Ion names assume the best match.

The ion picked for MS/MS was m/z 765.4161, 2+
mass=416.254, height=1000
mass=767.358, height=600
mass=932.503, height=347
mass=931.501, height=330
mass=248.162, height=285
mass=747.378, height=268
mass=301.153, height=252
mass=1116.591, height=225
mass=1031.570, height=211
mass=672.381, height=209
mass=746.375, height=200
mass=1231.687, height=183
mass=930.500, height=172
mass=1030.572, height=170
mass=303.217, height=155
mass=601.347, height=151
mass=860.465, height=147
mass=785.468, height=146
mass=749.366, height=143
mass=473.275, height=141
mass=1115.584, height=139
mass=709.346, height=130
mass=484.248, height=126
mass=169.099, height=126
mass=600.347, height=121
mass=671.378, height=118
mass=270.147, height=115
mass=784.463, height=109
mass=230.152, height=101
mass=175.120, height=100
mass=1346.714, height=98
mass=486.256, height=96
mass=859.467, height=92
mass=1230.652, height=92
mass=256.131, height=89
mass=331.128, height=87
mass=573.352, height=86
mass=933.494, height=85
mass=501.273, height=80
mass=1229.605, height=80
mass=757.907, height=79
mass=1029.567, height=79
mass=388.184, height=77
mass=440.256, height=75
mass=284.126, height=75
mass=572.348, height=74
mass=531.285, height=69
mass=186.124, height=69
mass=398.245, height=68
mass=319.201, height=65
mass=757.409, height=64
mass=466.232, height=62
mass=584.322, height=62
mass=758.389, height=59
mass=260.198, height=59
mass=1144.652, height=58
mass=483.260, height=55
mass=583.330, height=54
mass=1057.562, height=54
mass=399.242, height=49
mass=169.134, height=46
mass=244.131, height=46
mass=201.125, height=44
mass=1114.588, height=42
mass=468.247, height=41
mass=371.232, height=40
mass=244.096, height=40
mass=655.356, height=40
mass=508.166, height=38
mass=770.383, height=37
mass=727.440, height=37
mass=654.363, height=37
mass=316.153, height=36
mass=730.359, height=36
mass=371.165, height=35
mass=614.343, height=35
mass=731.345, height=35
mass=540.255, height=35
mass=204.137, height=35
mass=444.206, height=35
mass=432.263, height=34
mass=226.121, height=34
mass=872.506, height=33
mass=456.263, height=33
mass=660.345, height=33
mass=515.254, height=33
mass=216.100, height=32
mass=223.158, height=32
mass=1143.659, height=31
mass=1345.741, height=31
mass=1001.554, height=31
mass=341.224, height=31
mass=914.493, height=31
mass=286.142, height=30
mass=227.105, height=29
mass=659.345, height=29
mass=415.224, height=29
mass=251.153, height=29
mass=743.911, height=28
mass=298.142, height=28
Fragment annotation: 248.162 y2, 319.201 y3, 416.254 y4, 531.285 y5, 659.345 y6, 746.375 y7, 859.467 y8, 930.500 y9, 1029.567 y10, 186.124 b1, 301.153 b2, 388.184 b3, 501.273 b4, 600.347 b5, 671.378 b6, 784.463 b7, 1114.588 b10, 230.152 y2-H2O, 398.245 y4-H2O, 284.126 b2-NH3, 371.165 b3-NH3, 483.260 b4-H2O, 484.248 b4-NH3, 473.275 a4, 572.348 a5, 270.147 PAT internal, 298.142 DSL-H2O internal, 316.153 DSL internal, 331.128 SQD internal, 371.232 SLVA internal, 415.224 DSLV internal
Best match: [+57.0215]-KDSLVAISQDPATK (0.60); alternatively K[+57.0215]DSLVAISQDPATK (0.25)

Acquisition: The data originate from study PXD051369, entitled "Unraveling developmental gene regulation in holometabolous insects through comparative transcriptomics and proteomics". The biological material was derived from Bombyx mori. The sample: material: whole animal; time: egg, freshly laid (white); stage: egg. Digestion of the proteins employed trypsin. Fragmentation was carried out by HCD, with Orbitrap Exploris 480 as the instrument.